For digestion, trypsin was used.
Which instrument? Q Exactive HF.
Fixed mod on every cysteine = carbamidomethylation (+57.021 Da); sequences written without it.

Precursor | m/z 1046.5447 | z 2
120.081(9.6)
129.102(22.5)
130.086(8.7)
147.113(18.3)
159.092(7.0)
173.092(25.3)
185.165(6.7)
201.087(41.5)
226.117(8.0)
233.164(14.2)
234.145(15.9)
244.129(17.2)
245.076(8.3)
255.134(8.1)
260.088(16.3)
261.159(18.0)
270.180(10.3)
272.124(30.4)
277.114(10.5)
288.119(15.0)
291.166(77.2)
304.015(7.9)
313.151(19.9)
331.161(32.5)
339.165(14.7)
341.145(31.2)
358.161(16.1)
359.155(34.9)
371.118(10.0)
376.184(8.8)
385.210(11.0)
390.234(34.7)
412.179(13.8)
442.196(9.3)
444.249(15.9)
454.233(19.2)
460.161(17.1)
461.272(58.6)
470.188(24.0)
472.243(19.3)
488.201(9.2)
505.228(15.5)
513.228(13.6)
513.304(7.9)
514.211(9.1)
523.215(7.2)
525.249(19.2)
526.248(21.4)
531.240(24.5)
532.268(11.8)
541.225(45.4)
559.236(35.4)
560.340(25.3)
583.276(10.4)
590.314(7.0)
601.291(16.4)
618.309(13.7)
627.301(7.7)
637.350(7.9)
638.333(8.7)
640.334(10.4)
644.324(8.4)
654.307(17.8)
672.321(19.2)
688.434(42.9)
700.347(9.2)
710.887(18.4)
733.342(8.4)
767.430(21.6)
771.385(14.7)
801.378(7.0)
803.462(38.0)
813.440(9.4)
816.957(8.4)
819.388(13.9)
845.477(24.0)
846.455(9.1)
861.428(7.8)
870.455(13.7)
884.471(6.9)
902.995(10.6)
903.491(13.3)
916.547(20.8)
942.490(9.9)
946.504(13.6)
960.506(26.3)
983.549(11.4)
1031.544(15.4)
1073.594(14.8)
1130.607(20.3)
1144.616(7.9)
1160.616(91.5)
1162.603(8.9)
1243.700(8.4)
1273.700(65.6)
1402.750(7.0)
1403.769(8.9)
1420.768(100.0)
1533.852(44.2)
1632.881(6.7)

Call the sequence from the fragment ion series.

The precursor's neutral mass is 2091.075 Da, given m/z 1046.5447 and charge 2+.

y ladder, starting at 19.018 for water plus a proton, read from the C-terminus:
y1 147.113: +128.095 = K
y2 234.145: +87.032 = S
y3 291.166: +57.021 = G
y4 390.234: +99.068 = V
y5 461.272: +71.038 = A
y6 560.340: +99.068 = V
y7 688.434: +128.094 = K
y8 803.462: +115.028 = D
y9 916.547: +113.085 = L/I
y11 1160.616: +244.069 = a gap that fits D + E, or M(+15.99) + P (order open)
y12 1273.700: +113.084 = L/I
y13 1420.768: +147.068 = F
y14 1533.852: +113.084 = L/I
From: last y ion; to: whole peptide (MH+); difference: 558.23 = an unread stretch

The b series is read from the N-terminus and starts from a proton (1.007):
b2 201.087: +200.080 = a gap that fits A + E (order open)
b3 288.119: +87.032 = S
b ion 559.236: +271.117 = a gap that fits D + R (order open)
b ion 672.321: +113.085 = L/I
b ion 819.388: +147.067 = F

Reading, N- to C-terminus: [200.080 Da]S[271.117 Da]LFL[244.069 Da]LDKVAVGSK (unresolved stretches are given as masses). I and L are not distinguished.

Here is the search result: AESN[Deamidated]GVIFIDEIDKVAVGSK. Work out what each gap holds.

AE accounts for the 200.080 gap (calc. 200.080).
N[Deamidated]GV accounts for the 271.117 gap (calc. 271.117).
DE accounts for the 244.069 gap (calc. 244.070).
Calculated mass 2091.074 Da; observed 2091.075 Da.

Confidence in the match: firm
Assigned peaks: y13+ at 1420.768, y11+ at 1160.616, y3+ at 291.166, y12+ at 1273.700, y5+ at 461.272, b6-H2O+ at 541.225, y14+ at 1533.852, y7+ at 688.434, b2+ at 201.087, y8+ at 803.462, b6+ at 559.236, SN[Deamidated]GV internal at 359.155, y4+ at 390.234, N[Deamidated]GV internal at 272.124, y6+ at 560.340, a2+ at 173.092, a6+ at 531.240, y16++ at 845.477, y1-H2O+ at 129.102, y14++ at 767.430, y9+ at 916.547, b7+ at 672.321, y13++ at 710.887, y1+ at 147.113, IF internal at 261.159, b7-H2O+ at 654.307, DK internal at 244.129, SN[Deamidated]G internal at 260.088, IDE internal at 358.161, y2+ at 234.145, y5-NH3+ at 444.249, FIDE internal at 505.228, b3+ at 288.119, IF-CO internal at 233.164, b8+ at 819.388, y18++ at 946.504, y17++ M+1 at 903.491, N[Deamidated]GVI internal at 385.210, y17++ at 902.995, GVI internal at 270.180, imm. F at 120.081, FID internal at 376.184, y1-NH3+ at 130.086, y15++ at 816.957, a7+ at 644.324, DE internal at 245.076, y12++ at 637.350, y13-H2O+ at 1402.750, b8-H2O+ at 801.378